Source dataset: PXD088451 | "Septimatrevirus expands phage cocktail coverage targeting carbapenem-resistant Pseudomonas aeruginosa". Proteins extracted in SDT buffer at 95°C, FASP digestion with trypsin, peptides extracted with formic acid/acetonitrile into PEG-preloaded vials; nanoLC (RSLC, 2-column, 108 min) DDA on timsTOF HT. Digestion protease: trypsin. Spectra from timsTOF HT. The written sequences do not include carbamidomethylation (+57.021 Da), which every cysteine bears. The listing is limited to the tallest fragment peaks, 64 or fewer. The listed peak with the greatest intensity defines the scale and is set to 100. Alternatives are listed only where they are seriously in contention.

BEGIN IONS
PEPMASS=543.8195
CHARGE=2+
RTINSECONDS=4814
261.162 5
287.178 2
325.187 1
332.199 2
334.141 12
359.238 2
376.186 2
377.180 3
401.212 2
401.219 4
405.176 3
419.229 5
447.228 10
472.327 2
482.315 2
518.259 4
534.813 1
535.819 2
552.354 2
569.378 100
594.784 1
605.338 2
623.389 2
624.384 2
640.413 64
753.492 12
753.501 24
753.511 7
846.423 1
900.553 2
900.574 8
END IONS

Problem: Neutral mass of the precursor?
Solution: In daltons, 1085.624, from (m/z − 1.00728) × 2.

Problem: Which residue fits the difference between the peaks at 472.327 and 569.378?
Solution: The observed gap, 97.051, agrees with the residue mass of proline (P), 97.053.

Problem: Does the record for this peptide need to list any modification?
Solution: Modifications to report: none.

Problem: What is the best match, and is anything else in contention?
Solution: ADFLAPLALR - confident, 99%

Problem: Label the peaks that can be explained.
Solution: {"y3": 359.238, "y4": 472.327, "y5": 569.378, "y6": 640.413, "y7": 753.501, "y8": 900.574, "b3": 334.141, "b4": 447.228, "b5": 518.259, "y5-NH3": 552.354, "y6-NH3": 623.389, "a4": 419.229, "precursor-H2O 2+": 534.813, "int(FL)": 261.162, "int(FLA)": 332.199, "int(DFL)": 376.186}

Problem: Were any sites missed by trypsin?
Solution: None were missed.

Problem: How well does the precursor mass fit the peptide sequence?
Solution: Calculated m/z 543.8189 implies an error of +1.0 ppm.